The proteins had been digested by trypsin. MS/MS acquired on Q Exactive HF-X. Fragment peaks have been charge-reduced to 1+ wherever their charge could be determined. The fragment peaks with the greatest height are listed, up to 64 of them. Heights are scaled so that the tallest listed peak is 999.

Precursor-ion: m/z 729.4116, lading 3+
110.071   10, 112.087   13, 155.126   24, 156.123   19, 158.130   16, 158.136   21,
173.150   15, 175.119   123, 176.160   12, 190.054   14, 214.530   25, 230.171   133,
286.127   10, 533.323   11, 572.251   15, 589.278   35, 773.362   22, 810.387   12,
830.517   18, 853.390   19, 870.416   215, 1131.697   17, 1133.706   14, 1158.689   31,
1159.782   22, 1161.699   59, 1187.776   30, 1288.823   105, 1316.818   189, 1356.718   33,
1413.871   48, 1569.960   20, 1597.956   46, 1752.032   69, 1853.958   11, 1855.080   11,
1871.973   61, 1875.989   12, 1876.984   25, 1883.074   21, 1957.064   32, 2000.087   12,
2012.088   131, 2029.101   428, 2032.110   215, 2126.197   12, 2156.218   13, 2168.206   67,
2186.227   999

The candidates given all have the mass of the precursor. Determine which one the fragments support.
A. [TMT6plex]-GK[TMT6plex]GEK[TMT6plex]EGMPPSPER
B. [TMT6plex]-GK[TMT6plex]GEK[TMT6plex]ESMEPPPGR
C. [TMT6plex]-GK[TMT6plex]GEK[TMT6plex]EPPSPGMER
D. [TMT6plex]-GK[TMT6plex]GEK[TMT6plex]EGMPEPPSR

Option C, [TMT6plex]-GK[TMT6plex]GEK[TMT6plex]EPPSPGMER.

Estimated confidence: secure
Peak annotations:
2186.23 p
870.42 y8
1316.82 b6
230.17 intact tag
175.12 y1
1288.82 a6
1752.03 b11
1413.87 b7
1597.96 b9
589.28 y5
1356.72 y10
1187.78 b5
1159.78 a5
773.36 y7
1883.07 b12
1569.96 a9
853.39 y8-NH3
830.52 b4
572.25 y5-NH3
112.09 imm. R-NH3
1855.08 a12